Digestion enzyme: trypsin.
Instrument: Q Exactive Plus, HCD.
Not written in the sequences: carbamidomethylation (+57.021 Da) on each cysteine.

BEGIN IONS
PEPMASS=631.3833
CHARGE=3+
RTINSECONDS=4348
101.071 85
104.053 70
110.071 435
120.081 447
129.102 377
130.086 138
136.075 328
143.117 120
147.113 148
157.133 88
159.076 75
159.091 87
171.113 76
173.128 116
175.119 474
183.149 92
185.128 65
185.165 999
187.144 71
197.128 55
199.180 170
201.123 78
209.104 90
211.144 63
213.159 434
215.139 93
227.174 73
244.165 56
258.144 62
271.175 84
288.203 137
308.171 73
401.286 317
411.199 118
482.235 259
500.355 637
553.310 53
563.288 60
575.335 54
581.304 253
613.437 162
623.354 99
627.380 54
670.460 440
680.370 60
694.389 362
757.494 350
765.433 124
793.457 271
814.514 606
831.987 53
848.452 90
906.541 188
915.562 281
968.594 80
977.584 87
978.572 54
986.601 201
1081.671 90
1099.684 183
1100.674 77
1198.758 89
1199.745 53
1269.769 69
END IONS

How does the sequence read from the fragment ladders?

Converting the precursor at m/z 631.3833 (3+) to neutral mass gives 1891.128 Da.

We read the y series from the C-terminus, starting from water plus a proton (19.018):
y1 175.119: +156.101 = R
y2 288.203: +113.084 = L/I
y3 401.286: +113.083 = L/I
y4 500.355: +99.069 = V
y5 613.437: +113.082 = L/I
y6 670.460: +57.023 = G
y7 757.494: +87.034 = S
y8 814.514: +57.020 = G
y9 915.562: +101.048 = T
y10 986.601: +71.039 = A
y11 1099.684: +113.083 = L/I
y12 1198.758: +99.074 = V
Going from the last y ion to the whole peptide (MH+): 693.38 = unidentified residues

Here is the b series, read from the N-terminus and starting from a proton (1.007):
b2 213.159: +212.152 = possibly L/I + V
b ion 623.354: +410.195 = unidentified residues
b ion 694.389: +71.035 = A
b ion 793.457: +99.068 = V
b ion 906.541: +113.084 = L/I
b ion 977.584: +71.043 = A

What the steps support is (212.152 Da)(410.195 Da)AVLATGSGLVLLR; they leave the rest open. Any L could be I.

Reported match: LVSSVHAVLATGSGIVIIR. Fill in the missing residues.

Gap 212.152 -> LV (212.152)
Gap 410.195 -> SSVH (410.191)
The peptide's calculated mass is 1891.125 Da.

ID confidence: 99%
Fragment ions: 110.071 (immonium H), 143.117 (int. AV-CO), 157.133 (int. LA-CO), 159.076 (int. TG), 171.113 (int. AV), 175.119 (y(1)), 185.128 (int. LA), 185.165 (a(2)), 199.180 (int. II-CO), 209.104 (int. HA), 213.159 (b(2)), 227.174 (int. II), 258.144 (int. SGI), 271.175 (y(2)-NH3), 288.203 (y(2)), 308.171 (int. VHA), 401.286 (y(3)), 411.199 (int. SSVH), 500.355 (y(4)), 613.437 (y(5)), 623.354 (b(6)), 670.460 (y(6)), 694.389 (b(7)), 757.494 (y(7)), 793.457 (b(8)), 814.514 (y(8)), 831.987 (y(17)-NH3++), 906.541 (b(9)), 915.562 (y(9)), 968.594 (y(10)-H2O), 977.584 (b(10)), 986.601 (y(10)), 1081.671 (y(11)-H2O), 1099.684 (y(11)), 1198.758 (y(12))